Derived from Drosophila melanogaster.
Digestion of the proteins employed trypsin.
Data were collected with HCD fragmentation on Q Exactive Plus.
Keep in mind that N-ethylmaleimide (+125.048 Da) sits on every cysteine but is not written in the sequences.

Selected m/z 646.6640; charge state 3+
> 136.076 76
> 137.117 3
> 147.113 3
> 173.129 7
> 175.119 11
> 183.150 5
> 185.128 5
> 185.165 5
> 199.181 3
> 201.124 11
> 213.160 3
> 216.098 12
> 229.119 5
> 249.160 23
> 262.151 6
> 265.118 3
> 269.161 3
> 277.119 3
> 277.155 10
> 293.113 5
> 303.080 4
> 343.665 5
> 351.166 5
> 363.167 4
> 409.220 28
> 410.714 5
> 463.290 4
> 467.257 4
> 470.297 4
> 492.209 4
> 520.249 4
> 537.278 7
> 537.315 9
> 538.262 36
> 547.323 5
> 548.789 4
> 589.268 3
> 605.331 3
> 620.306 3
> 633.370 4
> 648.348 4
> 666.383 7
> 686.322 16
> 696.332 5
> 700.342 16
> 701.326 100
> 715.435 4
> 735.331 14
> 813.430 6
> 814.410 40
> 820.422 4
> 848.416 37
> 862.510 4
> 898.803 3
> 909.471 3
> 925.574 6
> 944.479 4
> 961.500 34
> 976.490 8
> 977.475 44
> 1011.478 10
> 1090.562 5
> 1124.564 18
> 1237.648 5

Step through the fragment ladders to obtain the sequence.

The precursor has m/z 646.6640 and charge 3+, which gives a neutral mass of 1936.970 Da.

y ladder (C-terminus first), start = water + proton (19.018):
y1 175.119: +156.101 = R
y2 262.151: +87.032 = S
y3 409.220: +147.069 = F
y4 538.262: +129.042 = a mass that would fit E
y5 701.326: +163.064 = Y
y6 814.410: +113.084 = L/I
y7 977.475: +163.065 = Y
y8 1090.562: +113.087 = L/I
From the last y ion to the whole peptide (MH+): 847.42 = a gap, left open

b series, N-terminal residue first, counted from a proton (1.007):
b2 216.098: +215.091 = possibly N + T, or Q + S
b3 363.167: +147.069 = F
b4 492.209: +129.042 = E
b5 620.306: +128.097 = K
b6 735.331: +115.025 = D
b7 848.416: +113.085 = L/I
b8 961.500: +113.084 = L/I
b9 1124.564: +163.064 = Y
b10 1237.648: +113.084 = L/I

That gives [215.091 Da]FEKDLLYLY[129.042 Da]FSR; these steps do not settle the rest. L is written for L/I.

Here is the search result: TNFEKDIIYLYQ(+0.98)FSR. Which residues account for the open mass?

The gap of 215.091 is TN, calculated 215.091.
The gap of 129.042 is Q(+0.98), calculated 129.043.
Peptide mass: 1936.957 Da (calculated).

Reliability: 0.98
Fragment assignments:
701.326  y5
136.076  immonium Y
977.475  y7
814.410  y6
848.416  b7
538.262  y4
961.500  b8
409.220  y3
249.160  internal IY-CO
1124.564  b9
735.331  b6
216.098  b2
175.119  y1
201.124  internal DI-CO
277.155  internal IY
262.151  y2
293.113  internal YQ(+0.98)
229.119  internal DI
351.166  y5^2
1090.562  y8
1237.648  b10
820.422  a7
492.209  b4
520.249  y4-H2O
944.479  b8-NH3
470.297  internal KDII
363.167  b3
265.118  internal YQ(+0.98)-CO
620.306  b5
277.119  internal FE